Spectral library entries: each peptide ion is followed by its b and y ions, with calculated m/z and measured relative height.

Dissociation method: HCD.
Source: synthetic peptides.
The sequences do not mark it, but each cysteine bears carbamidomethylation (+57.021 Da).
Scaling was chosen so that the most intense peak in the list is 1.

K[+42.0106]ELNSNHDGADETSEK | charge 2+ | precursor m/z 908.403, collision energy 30
(147.1128 0.310) "y1"
(276.1554 0.220) "y2"
(300.1554 0.940) "b2"
(363.1874 0.550) "y3"
(413.2395 0.410) "b3"
(464.2351 0.470) "y4"
(527.2824 0.230) "b4"
(544.7281 0.040) "y10^2+"
(593.2777 0.520) "y5"
(614.3144 0.110) "b5"
(645.2656 0.060) "y12^2+"
(676.7893 0.120) "b12^2+"
(702.2871 0.350) "y13^2+"
(708.3046 0.240) "y6"
(727.3131 0.040) "b13^2+"
(728.3574 0.040) "b6"
(758.8292 1.000) "y14^2+"
(779.3417 0.090) "y7"
(823.3505 0.260) "y15^2+"
(836.3632 0.750) "y8"
(865.4163 0.210) "b7"
(951.3901 0.520) "y9"
(980.4432 0.380) "b8"
(1088.4491 0.570) "y10"
(1108.5018 0.100) "b10"
(1202.4919 0.270) "y11"
(1223.5287 0.380) "b11"
(1289.5240 0.310) "y12"
(1352.5713 0.240) "b12"
(1403.5670 0.330) "y13"
(1453.6190 0.110) "b13"
(1516.6510 0.240) "y14"
(1540.6510 0.040) "b14"
(1669.6936 0.050) "b15"

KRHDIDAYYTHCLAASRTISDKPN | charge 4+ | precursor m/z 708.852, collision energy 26
(133.0608 0.400) "y1"
(230.1135 0.800) "y2"
(500.2540 0.400) "b8^2+"
(523.9316 0.400) "y14^3+"
(581.7856 0.400) "b9^2+"
(611.9686 0.400) "y16^3+"
(632.3094 0.400) "b10^2+"
(636.8489 0.200) "y12^2+"
(690.0021 0.800) "y18^3+"
(700.8389 0.600) "b11^2+"
(716.8643 0.800) "y13^2+"
(765.4002 0.400) "b6"
(785.3937 0.600) "y14^2+"
(835.9176 0.400) "y15^2+"
(868.4310 1.000) "b22^3+"
(917.4492 0.400) "y16^2+"

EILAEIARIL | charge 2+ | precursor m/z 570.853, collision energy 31
(132.1019 0.050) "y1"
(243.1339 0.420) "b2"
(245.1860 0.050) "y2"
(356.2180 0.090) "b3"
(401.2871 0.110) "y3"
(427.2551 0.050) "b4"
(472.3242 0.340) "y4"
(556.2977 0.030) "b5"
(585.4083 0.510) "y5"
(714.4509 0.760) "y6"
(785.4880 1.000) "y7"
(896.5200 0.070) "b8"
(898.5720 0.810) "y8"

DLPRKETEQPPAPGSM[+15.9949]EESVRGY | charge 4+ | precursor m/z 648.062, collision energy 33
(182.0812 0.140) "y1"
(229.1183 0.110) "b2"
(239.1026 0.060) "y2"
(291.1557 0.010) "y5^2+"
(395.2037 0.200) "y3"
(482.2722 0.030) "b4"
(485.2536 0.020) "b8^2+"
(493.7160 0.040) "y8^2+"
(494.2722 0.210) "y4"
(535.2740 0.020) "b15^3+"
(537.2321 0.010) "y9^2+"
(549.2829 0.180) "b9^2+"
(581.3042 0.790) "y5"
(597.8093 0.210) "b10^2+"
(614.2692 0.200) "y11^2+"
(646.3357 0.060) "b11^2+"
(681.8542 1.000) "b12^2+"
(710.3468 0.500) "y6"
(730.3806 0.010) "b13^2+"
(739.4097 0.020) "b6"
(746.8405 0.020) "y14^2+"
(758.8914 0.160) "b14^2+"
(784.3814 0.010) "b21^3+"
(802.4073 0.120) "b15^2+"
(803.3885 0.060) "b22^3+"
(839.3893 0.450) "y7"
(875.9250 0.030) "b16^2+"
(940.4464 0.020) "b17^2+"
(969.5000 0.050) "b8"
(986.4247 0.020) "y8"
(1048.4836 0.010) "b19^2+"
(1097.5586 0.190) "b9"
(1130.4783 0.030) "y10"

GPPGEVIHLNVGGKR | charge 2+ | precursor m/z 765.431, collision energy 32
(155.0815 0.545) "b2"
(175.1190 0.333) "y1"
(252.1343 0.076) "b3"
(309.1557 0.061) "b4"
(417.2568 0.167) "y4"
(438.1983 0.258) "b5"
(516.3253 0.076) "y5"
(537.2667 0.333) "b6"
(630.3682 0.273) "y6"
(650.3508 0.227) "b7"
(688.3939 0.424) "y13^2+"
(736.9202 0.424) "y14^2+"
(743.4523 0.318) "y7"
(787.4097 0.212) "b8"
(880.5112 0.773) "y8"
(900.4938 0.061) "b9"
(993.5952 0.530) "y9"
(1092.6637 0.318) "y10"
(1113.6051 0.076) "b11"
(1221.7062 0.091) "y11"
(1278.7277 0.318) "y12"
(1355.7430 0.121) "b14"
(1375.7805 1.000) "y13"

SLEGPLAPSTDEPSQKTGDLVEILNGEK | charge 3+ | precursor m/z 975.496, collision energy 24
(201.1234 0.088) "b2"
(330.1660 0.033) "b3"
(387.1874 0.033) "b4"
(560.3038 0.022) "y5"
(597.3243 0.022) "b6"
(668.3614 0.143) "b7"
(802.4305 0.022) "y7"
(864.4623 0.044) "y16^2+"
(901.4989 0.011) "y8"
(928.9836 0.033) "y17^2+"
(1014.5830 0.022) "y9"
(1037.0210 0.022) "y19^2+"
(1080.5370 0.022) "y20^2+"
(1129.0634 1.000) "y21^2+"
(1164.5819 0.143) "y22^2+"
(1186.6313 0.011) "y11"
(1221.1239 0.033) "y23^2+"
(1269.6503 0.110) "y24^2+"
(1287.6791 0.011) "y12"
(1298.1610 0.110) "y25^2+"
(1362.6824 0.055) "y26^2+"

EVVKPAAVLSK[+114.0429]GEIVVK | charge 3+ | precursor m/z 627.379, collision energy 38
(147.1128 0.600) "y1"
(173.1284 0.040) "y3^2+"
(229.1183 0.530) "b2"
(246.1812 0.600) "y2"
(328.1867 0.120) "b3"
(345.2496 0.290) "y3"
(443.7715 0.080) "y7^2+"
(456.2816 0.050) "b4"
(458.3337 0.260) "y4"
(487.2875 0.150) "y8^2+"
(543.8295 0.040) "y9^2+"
(553.3344 0.030) "b5"
(587.3763 0.110) "y5"
(624.3715 0.060) "b6"
(644.3978 1.000) "y6"
(695.4086 0.530) "b7"
(712.9272 0.070) "y13^2+"
(776.9747 0.020) "y14^2+"
(794.4771 0.440) "b8"
(886.5356 0.230) "y7"
(907.5612 0.080) "b9"
(973.5677 0.640) "y8"
(994.5931 0.060) "b10"
(1086.6517 0.230) "y9"
(1185.7201 0.040) "y10"
(1256.7572 0.020) "y11"
(1327.7944 0.020) "y12"
(1424.8472 0.030) "y13"

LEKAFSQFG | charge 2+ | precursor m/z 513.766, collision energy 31
(223.1077 1.000) "y2"
(243.1339 0.350) "b2"
(338.6869 0.030) "b6^2+"
(351.1663 0.030) "y3"
(402.7162 0.150) "b7^2+"
(438.1983 0.040) "y4"
(442.2660 0.160) "b4"
(476.2504 0.060) "b8^2+"
(589.3344 0.220) "b5"
(656.3038 0.040) "y6"
(676.3665 0.120) "b6"
(784.3988 0.320) "y7"
(804.4250 0.580) "b7"
(913.4414 0.150) "y8"

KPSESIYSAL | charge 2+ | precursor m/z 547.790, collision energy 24
(132.1019 0.600) "y1"
(203.1390 0.470) "y2"
(226.1550 0.020) "b2"
(290.1711 0.190) "y3"
(403.2082 0.050) "b7^2+"
(442.2296 0.030) "b4"
(446.7242 0.140) "b8^2+"
(453.2344 0.100) "y4"
(482.2427 0.130) "b9^2+"
(529.2617 0.020) "b5"
(642.3457 0.340) "b6"
(782.3931 0.140) "y7"
(805.4091 0.500) "b7"
(892.4411 0.720) "b8"
(963.4782 1.000) "b9"

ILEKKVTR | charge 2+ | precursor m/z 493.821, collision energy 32
(175.1190 0.200) "y1"
(227.1754 0.290) "b2"
(276.1666 0.080) "y2"
(316.2161 0.170) "y5^2+"
(356.2180 0.060) "b3"
(375.2350 0.210) "y3"
(380.7374 0.170) "y6^2+"
(437.2794 0.830) "y7^2+"
(503.3300 0.510) "y4"
(612.4079 0.020) "b5"
(631.4250 0.550) "y5"
(760.4676 1.000) "y6"
(873.5516 0.250) "y7"